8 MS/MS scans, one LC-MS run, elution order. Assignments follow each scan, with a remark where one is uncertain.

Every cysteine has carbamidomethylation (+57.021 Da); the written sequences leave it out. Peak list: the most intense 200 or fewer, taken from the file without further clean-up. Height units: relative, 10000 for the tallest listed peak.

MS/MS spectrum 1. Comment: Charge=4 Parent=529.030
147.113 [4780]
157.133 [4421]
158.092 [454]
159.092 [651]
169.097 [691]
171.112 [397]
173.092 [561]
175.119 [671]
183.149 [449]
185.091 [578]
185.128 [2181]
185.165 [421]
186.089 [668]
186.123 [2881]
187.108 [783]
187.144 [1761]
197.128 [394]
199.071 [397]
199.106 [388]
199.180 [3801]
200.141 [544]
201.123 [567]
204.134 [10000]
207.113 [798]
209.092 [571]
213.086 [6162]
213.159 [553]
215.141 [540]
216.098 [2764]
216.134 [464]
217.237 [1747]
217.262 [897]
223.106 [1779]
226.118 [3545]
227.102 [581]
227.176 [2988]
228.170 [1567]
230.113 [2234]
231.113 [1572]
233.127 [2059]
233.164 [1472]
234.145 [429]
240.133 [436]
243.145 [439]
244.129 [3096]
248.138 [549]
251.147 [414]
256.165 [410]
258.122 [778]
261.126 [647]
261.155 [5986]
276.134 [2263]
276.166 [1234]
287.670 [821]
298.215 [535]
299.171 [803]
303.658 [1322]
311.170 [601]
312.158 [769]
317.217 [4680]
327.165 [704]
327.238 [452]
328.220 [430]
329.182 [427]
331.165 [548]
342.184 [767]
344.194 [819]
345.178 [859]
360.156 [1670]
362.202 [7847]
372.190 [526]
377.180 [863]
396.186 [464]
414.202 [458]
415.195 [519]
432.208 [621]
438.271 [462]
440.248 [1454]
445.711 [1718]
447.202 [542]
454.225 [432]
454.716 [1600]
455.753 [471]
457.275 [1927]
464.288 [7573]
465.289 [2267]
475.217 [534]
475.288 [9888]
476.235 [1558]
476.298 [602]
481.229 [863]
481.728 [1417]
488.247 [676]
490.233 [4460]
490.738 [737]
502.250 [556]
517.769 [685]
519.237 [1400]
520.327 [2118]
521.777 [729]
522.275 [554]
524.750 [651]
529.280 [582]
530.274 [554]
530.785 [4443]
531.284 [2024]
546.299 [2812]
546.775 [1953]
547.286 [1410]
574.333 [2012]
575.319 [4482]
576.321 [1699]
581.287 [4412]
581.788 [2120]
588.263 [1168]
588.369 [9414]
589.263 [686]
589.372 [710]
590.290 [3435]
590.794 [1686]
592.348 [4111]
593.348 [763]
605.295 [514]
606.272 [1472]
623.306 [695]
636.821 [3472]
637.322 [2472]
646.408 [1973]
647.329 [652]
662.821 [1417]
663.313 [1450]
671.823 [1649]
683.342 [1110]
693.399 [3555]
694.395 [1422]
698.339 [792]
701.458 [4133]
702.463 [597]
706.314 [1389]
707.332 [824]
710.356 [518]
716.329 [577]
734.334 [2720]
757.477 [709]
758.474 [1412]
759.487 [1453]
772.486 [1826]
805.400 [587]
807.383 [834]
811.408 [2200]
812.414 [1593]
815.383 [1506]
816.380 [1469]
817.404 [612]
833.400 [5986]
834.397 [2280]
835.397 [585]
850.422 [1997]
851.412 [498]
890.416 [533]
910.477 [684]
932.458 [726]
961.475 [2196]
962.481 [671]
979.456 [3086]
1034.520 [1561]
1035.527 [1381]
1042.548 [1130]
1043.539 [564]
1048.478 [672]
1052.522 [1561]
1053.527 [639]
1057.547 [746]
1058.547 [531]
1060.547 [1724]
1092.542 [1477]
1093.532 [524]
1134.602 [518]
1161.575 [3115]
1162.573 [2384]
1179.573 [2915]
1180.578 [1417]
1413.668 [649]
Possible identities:
#1 KDSTSSQVKVPDFTQFIGK selected as M+1, near certain
Protein: Glutamyl-tRNA(Gln) amidotransferase subunit A (gatA, Q8DSG5); Location: 234-252; Residues the ladder does not order: K1-D2, K9-V10, P11-D12
Explained peaks: 147.113 is y1+, 186.123 is y2-H2O+, 187.108 is y2-NH3+, 204.134 is y2+, 216.134 is a2+, 226.118 is b2-H2O+, 227.102 is b2-NH3+, 244.129 is b2+, 312.158 is int. VPD, 317.217 is y3+, 327.238 is int. VKV, 331.165 is b3+, 360.156 is int. PDF, 377.180 is int. FTQ, 414.202 is b4-H2O+, 432.208 is b4+, 440.248 is int. KVPD, 464.288 is y4+, 465.289 is y4+ 13C, 517.769 is y9-H2O++, 519.237 is b5+, 521.777 is b10-H2O++, 522.275 is b10-H2O++ 13C, 530.785 is b10++, 531.284 is b10++ 13C, 575.319 is y5-NH3+, 576.321 is y5-NH3+ 13C, 588.263 is b6-H2O+, 589.263 is int. PDFTQ, 592.348 is y5+, 593.348 is y5+ 13C, 606.272 is b6+, 636.821 is b12++, 637.322 is b12++ 13C, 693.399 is y6+, 710.356 is b13++, 716.329 is b7-H2O+, 734.334 is b7+, 805.400 is a8+, 815.383 is b8-H2O+, 816.380 is b8-H2O+ 13C, 833.400 is b8+, 834.397 is b8+ 13C, 835.397 is b8+ 13C2, 1034.520 is y9-H2O+, 1035.527 is y9-H2O+ 13C, 1042.548 is b10-H2O+, 1060.547 is b10+

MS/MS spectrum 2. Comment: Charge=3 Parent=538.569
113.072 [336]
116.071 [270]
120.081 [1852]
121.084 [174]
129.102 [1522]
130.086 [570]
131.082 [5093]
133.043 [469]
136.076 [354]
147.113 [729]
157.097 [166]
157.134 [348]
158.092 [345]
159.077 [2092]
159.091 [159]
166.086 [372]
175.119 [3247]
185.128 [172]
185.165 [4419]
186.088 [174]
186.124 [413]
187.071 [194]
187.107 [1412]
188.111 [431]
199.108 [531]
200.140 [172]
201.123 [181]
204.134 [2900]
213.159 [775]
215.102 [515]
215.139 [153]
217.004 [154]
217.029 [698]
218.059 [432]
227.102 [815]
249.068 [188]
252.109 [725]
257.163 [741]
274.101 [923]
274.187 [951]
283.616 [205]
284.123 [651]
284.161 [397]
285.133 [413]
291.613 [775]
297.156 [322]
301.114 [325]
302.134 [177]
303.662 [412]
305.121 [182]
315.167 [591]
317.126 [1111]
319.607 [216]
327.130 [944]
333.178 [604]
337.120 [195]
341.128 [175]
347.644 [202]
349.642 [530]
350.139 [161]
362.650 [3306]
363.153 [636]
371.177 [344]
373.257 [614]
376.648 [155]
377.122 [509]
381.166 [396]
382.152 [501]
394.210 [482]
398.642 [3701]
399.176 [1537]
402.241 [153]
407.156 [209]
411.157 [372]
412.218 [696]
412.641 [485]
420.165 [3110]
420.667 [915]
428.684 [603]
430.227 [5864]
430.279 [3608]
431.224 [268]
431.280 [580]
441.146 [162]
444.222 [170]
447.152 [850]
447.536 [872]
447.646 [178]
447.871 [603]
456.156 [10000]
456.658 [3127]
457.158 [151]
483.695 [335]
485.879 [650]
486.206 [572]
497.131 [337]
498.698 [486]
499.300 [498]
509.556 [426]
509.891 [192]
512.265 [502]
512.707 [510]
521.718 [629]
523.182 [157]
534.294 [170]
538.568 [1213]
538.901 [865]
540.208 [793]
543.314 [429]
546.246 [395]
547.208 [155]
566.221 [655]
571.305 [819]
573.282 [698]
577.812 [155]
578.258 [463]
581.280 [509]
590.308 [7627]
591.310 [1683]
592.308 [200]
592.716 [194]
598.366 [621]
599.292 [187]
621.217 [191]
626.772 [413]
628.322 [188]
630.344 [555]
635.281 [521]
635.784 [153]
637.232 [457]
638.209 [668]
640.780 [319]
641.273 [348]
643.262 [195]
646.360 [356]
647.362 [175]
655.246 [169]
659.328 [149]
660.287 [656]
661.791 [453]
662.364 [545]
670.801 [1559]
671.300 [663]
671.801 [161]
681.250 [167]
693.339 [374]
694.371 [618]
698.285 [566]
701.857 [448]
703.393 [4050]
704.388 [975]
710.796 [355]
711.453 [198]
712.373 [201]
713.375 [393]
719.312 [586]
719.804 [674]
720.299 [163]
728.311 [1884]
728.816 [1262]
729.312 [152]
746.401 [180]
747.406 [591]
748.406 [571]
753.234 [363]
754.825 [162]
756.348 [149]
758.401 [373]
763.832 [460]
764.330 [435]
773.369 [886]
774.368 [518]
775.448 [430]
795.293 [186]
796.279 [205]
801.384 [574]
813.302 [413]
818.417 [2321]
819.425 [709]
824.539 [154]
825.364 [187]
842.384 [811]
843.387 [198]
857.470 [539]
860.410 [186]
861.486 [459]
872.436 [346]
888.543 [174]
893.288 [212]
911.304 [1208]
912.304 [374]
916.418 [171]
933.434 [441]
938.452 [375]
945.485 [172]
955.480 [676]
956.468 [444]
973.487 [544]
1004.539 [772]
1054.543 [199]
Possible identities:
#1 SADANIADDICGVVR with a calcium ion in place of two protons (+37.947 Da); the site is not settled, very likely
Protein: Triosephosphate isomerase (tpiA, P72484); Location: 178-192
Explained peaks: 131.082 is a2+, 133.043 is immonium C(cam), 158.092 is y1-NH3+, 159.077 is b2+, 175.119 is y1+, 257.163 is y2-NH3+, 274.101 is b3+, 274.187 is y2+, 301.114 is int. DAN, 317.126 is int. CGV, 327.130 is b4-H2O+, 373.257 is y3+, 430.279 is y4+, 431.280 is y4+ 13C, 447.536 is y12+++, 447.871 is y12+++ 13C, 485.879 is y13+++, 486.206 is y8++, 509.556 is y14+++, 509.891 is y14+++ 13C, 512.707 is y9-H2O++, 521.718 is y9++, 538.568 is p+++, 538.901 is p+++ 13C, 573.282 is y5-NH3+, 578.258 is y10++, 590.308 is y5+, 591.310 is y5+ 13C, 592.308 is y5+ 13C2, 626.772 is y11-NH3++, 635.281 is y11++, 635.784 is y11++ 13C, 661.791 is y12-H2O++, 670.801 is y12++, 671.300 is y12++ 13C, 671.801 is y12++ 13C2, 703.393 is y6+, 719.312 is y13-H2O++, 719.804 is y13-NH3++, 720.299 is y13-NH3++ 13C, 728.311 is y13++, 728.816 is y13++ 13C, 729.312 is y13++ 13C2, 754.825 is y14-H2O++, 763.832 is y14++, 764.330 is y14++ 13C, 796.279 is b8+, 801.384 is y7-NH3+, 818.417 is y7+, 819.425 is y7+ 13C, 893.288 is b9-H2O+, 911.304 is b9+, 912.304 is b9+ 13C

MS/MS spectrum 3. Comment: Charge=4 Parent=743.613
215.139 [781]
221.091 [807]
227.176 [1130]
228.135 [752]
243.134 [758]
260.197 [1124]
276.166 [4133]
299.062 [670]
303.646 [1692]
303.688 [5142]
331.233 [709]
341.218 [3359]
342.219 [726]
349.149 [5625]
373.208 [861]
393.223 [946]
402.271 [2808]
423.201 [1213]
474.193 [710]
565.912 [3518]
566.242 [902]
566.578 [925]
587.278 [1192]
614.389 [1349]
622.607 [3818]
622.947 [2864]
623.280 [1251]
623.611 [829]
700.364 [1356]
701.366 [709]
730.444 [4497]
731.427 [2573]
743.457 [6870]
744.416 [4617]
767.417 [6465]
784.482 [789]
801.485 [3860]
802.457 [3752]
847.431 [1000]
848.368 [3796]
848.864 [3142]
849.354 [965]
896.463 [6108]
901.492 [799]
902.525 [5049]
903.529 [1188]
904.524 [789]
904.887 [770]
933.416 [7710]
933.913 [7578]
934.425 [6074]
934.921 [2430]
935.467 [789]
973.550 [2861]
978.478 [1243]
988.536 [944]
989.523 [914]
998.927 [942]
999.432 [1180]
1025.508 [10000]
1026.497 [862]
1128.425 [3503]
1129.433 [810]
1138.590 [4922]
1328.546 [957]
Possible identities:
#1 SDRDIIFSPHCHDDLGMATANTLAAIK selected as M+2, near certain
Protein: 2-isopropylmalate synthase (leuA, A0AAX1K392); Location: 192-218; Residues the ladder does not order: S1-D4, S8-D14, L15-G16, N21-L23, I26-K27
Explained peaks: 260.197 is y2+, 331.233 is y3+, 402.271 is y4+, 474.193 is b4+, 565.912 is b14+++, 566.242 is b14+++ 13C, 566.578 is b14+++ 13C2, 587.278 is b5+, 622.607 is b16+++, 622.947 is b16+++ 13C, 623.280 is b16+++ 13C2, 623.611 is b16+++ 13C3, 700.364 is b6+, 701.366 is b6+ 13C, 730.444 is y7+, 801.485 is y8+, 847.431 is b7+, 848.368 is b14++, 848.864 is b14++ 13C, 902.525 is y9+, 903.529 is y9+ 13C, 933.416 is b16++, 933.913 is b16++ 13C, 973.550 is y10+, 998.927 is b17++, 999.432 is b17++ 13C

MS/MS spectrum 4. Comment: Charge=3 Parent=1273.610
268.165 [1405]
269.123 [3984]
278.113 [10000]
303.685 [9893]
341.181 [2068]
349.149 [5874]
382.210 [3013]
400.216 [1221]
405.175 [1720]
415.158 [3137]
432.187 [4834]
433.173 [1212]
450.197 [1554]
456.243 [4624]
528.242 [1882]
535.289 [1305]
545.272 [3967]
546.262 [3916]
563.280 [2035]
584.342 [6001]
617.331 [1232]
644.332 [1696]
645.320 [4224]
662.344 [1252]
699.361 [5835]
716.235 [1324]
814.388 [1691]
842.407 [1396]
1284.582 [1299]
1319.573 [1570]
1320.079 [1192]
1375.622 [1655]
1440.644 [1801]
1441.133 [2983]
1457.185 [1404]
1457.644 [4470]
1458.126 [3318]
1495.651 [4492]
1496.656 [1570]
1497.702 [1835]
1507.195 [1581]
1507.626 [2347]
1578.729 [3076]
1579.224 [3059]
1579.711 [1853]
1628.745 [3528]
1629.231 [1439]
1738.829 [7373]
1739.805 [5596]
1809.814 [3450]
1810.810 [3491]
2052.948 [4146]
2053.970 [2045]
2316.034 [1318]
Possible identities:
#1 YNATLVYISTDYVFDGEKPVGQEWEVDDKPDPK selected as M+1, very likely
Residues the ladder does not order: Y1-N2, Y7-I8, S9-D15, G16-K18, P19-V26, P30-K33
Explained peaks: 278.113 is b2+, 341.181 is y3-H2O+, 349.149 is b3+, 400.216 is int. NATL, 432.187 is b4-H2O+, 433.173 is b4-NH3+, 450.197 is b4+, 456.243 is y4+, 545.272 is b5-H2O+, 546.262 is b5-NH3+, 563.280 is b5+, 584.342 is y5+, 644.332 is b6-H2O+, 645.320 is b6-NH3+, 662.344 is b6+, 699.361 is y6+, 814.388 is y7+, 1440.644 is y25++, 1578.729 is y27++, 1579.224 is y27++ 13C, 1738.829 is y15+, 2052.948 is y18+

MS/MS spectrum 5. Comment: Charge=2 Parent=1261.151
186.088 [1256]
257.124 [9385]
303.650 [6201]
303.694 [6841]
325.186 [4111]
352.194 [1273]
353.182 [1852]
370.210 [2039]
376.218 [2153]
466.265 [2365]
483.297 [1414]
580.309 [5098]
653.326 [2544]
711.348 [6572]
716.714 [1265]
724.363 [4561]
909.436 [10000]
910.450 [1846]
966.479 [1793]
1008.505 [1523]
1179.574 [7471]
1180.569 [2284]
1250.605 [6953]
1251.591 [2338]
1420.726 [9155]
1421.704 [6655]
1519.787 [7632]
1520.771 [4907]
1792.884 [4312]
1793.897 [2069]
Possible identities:
#1 QGAIINMSSVVGLAGNVGQANYAASK selected as M+1, near certain
Protein: 3-oxoacyl-[acyl-carrier-protein] reductase (fabG, A0AAX1K2C8); Location: 132-157; Residues the ladder does not order: Q1-G2, N6-M7, S8-V10, G12-L13, G15-N16, G18-Q19, N21-Y22, A23-K26
Explained peaks: 186.088 is b2+, 257.124 is b3+, 352.194 is b4-H2O+, 353.182 is b4-NH3+, 370.210 is b4+, 376.218 is y4+, 466.265 is b5-NH3+, 483.297 is b5+, 580.309 is b6-NH3+, 653.326 is y6+, 711.348 is b7-NH3+, 724.363 is y7+, 909.436 is y9+, 1008.505 is y10+, 1179.574 is y12+, 1180.569 is y12+ 13C, 1250.605 is y13+, 1420.726 is y15+, 1519.787 is y16+, 1792.884 is y19+, 1793.897 is y19+ 13C

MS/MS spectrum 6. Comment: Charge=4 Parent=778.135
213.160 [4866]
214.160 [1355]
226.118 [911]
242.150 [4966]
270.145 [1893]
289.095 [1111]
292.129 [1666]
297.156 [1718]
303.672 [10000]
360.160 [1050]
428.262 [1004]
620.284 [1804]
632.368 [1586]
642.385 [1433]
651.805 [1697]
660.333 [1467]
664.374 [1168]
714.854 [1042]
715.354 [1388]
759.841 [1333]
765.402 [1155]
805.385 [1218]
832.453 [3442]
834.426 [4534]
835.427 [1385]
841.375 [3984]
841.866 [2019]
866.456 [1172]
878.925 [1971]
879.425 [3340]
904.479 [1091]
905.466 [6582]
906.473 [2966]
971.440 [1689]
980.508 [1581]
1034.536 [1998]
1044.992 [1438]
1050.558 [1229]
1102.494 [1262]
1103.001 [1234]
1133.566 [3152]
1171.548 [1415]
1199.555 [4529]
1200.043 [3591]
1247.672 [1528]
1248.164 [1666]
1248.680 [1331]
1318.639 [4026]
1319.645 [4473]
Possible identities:
#1 ALCQFISYAGQIFYQGQDIASDSIKER selected as M+1, very likely
Protein: Putative ABC transporter ATP-binding protein SMU_1934c (sdcBA, Q93D97); Location: 340-366; Residues the ladder does not order: A1-Q4, I6-I12, Y14-Q15, G16-Q17, D18-I19, S21-D22, S23-R27
Explained peaks: 292.129 is int. YAG, 620.284 is b5+, 632.368 is y5+, 714.854 is y13-H2O++, 715.354 is b6-H2O+, 805.385 is y14++, 834.426 is y7+, 835.427 is y7+ 13C, 878.925 is y15++, 879.425 is y23+++, 905.466 is y8+, 906.473 is y8+ 13C, 1133.566 is y10+, 1318.639 is y12+, 1319.645 is y12+ 13C

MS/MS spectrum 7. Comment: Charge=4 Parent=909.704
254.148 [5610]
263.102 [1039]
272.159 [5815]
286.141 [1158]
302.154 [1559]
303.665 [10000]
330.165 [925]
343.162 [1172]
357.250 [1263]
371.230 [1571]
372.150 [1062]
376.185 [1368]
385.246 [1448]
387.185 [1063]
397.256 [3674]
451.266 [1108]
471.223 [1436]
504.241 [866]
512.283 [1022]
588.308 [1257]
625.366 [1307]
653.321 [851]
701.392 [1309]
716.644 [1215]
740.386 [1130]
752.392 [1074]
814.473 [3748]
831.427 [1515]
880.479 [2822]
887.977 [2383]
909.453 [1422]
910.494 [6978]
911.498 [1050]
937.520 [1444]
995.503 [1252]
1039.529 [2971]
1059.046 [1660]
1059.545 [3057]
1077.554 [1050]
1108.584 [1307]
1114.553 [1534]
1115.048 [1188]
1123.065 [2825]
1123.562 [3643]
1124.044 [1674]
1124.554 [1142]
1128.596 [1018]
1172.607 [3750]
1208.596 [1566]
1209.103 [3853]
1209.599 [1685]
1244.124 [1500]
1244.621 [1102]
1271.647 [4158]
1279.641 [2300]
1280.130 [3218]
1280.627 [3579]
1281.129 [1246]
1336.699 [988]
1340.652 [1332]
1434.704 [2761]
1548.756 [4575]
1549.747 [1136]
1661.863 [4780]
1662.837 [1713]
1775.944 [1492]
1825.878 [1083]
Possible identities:
#1 AMVETGIDFLAAGIGNIHGPYPAN(+0.98)WEGLDLDHLK, likely
Explained peaks: 254.148 is int. TGI-H2O, 272.159 is int. TGI, 286.141 is int. GID, 302.154 is b3+, 330.165 is int. VET, 376.185 is int. IDF, 387.185 is int. VETG, 397.256 is y3+, 512.283 is y4+, 625.366 is y5+, 740.386 is y6+, 1039.529 is y9+, 1124.044 is y20++, 1124.554 is y20++ 13C, 1208.596 is y10-NH3+, 1209.103 is y22++, 1209.599 is y22++ 13C, 1340.652 is y11+, 1825.878 is y16+

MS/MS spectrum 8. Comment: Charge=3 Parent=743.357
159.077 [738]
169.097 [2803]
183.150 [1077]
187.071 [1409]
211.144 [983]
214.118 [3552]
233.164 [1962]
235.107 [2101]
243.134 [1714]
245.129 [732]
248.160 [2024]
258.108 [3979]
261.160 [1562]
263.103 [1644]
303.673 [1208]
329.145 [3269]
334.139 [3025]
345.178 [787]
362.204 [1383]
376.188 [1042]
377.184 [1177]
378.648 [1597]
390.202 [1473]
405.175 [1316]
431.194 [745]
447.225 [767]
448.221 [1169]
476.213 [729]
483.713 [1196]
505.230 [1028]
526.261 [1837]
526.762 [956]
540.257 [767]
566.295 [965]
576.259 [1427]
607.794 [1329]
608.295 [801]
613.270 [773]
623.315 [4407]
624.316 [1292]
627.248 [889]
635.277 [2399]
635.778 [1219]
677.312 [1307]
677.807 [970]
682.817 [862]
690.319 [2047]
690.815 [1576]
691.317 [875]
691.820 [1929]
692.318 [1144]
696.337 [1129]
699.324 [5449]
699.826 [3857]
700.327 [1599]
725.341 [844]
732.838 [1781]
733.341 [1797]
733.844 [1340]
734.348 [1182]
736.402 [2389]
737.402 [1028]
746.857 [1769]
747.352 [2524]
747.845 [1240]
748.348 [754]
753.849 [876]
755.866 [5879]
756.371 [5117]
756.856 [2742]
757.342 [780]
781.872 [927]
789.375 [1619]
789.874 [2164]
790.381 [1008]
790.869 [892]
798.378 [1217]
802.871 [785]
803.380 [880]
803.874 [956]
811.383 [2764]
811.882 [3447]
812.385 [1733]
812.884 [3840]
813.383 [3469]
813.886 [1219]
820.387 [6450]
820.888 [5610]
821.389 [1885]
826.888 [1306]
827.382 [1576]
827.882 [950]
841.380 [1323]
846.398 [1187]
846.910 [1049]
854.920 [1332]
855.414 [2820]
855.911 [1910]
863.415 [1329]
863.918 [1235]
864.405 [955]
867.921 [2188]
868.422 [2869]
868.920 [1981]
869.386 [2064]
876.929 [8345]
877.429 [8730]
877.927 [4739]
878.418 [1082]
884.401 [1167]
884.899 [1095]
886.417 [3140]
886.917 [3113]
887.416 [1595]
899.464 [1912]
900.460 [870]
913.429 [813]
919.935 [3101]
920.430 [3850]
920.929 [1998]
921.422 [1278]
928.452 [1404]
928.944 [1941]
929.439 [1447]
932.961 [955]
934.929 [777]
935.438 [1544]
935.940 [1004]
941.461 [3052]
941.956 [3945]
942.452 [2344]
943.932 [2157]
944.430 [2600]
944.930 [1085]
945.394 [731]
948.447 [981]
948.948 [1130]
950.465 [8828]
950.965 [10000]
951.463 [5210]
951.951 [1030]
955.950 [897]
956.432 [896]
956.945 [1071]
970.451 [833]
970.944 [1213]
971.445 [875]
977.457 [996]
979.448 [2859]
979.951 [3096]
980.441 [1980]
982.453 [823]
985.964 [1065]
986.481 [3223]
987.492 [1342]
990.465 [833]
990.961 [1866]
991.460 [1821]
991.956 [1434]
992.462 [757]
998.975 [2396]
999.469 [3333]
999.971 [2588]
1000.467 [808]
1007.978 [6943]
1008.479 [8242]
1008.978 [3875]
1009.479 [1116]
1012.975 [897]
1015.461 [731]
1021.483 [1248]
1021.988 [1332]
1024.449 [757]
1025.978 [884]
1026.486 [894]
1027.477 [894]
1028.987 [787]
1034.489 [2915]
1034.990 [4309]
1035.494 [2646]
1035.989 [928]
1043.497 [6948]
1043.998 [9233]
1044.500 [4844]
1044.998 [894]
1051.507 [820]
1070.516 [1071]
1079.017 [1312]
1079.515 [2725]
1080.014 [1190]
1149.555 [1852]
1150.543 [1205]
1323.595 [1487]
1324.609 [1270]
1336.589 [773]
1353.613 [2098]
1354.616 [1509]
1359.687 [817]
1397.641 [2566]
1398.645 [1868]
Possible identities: no reliable match

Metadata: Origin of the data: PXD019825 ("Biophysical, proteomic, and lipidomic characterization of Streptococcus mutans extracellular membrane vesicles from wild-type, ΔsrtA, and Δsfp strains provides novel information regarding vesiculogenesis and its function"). Species sampled: Streptococcus mutans serotype C. Sample conditions: material: cytoplasmic membrane; medium: Terleckyj defined medium; genotype: wild type. Proteolysis was carried out with trypsin. The mass spectrometer was Q Exactive HF.